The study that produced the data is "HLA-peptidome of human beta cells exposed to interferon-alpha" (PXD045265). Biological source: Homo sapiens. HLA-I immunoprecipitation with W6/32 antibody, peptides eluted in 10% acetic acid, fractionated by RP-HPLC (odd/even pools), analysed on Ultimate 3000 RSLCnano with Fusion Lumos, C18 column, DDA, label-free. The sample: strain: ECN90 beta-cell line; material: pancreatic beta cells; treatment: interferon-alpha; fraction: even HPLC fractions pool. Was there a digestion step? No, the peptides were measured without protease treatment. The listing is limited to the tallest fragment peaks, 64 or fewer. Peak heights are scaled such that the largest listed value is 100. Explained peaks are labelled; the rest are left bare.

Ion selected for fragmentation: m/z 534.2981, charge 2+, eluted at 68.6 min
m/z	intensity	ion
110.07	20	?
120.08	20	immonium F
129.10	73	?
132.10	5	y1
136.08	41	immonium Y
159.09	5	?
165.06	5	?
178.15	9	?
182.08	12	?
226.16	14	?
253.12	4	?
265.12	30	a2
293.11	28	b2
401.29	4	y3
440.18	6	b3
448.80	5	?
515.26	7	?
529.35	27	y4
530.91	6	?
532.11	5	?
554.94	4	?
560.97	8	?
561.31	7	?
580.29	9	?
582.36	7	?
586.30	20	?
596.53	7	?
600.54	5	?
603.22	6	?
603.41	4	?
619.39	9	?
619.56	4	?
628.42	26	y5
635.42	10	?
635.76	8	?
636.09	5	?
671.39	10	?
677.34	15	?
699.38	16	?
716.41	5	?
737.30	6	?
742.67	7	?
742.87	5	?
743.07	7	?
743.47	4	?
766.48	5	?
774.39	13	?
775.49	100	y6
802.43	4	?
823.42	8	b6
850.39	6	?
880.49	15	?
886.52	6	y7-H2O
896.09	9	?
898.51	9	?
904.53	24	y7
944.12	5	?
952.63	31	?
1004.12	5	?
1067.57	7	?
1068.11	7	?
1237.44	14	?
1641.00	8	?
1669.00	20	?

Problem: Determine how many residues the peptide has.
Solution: The peptide has 8 residues.

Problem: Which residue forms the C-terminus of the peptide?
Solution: L/I = leucine or isoleucine.

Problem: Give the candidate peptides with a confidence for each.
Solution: YEFVQRLL
Confidence: firm, 99%
Next best: none in contention

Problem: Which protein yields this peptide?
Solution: Cytoplasmic dynein 1 heavy chain 1 (DYNC1H1, Q14204), residues 1383 to 1390.

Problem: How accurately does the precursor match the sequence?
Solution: Against the calculated m/z of 534.2978, the error is +0.5 ppm.

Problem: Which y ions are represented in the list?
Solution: y1, y3, y4, y5, y6 and y7.

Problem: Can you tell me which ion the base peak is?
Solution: At m/z 775.49: y6, corresponding to the last 6 residues (FVQRLL), charge 1+.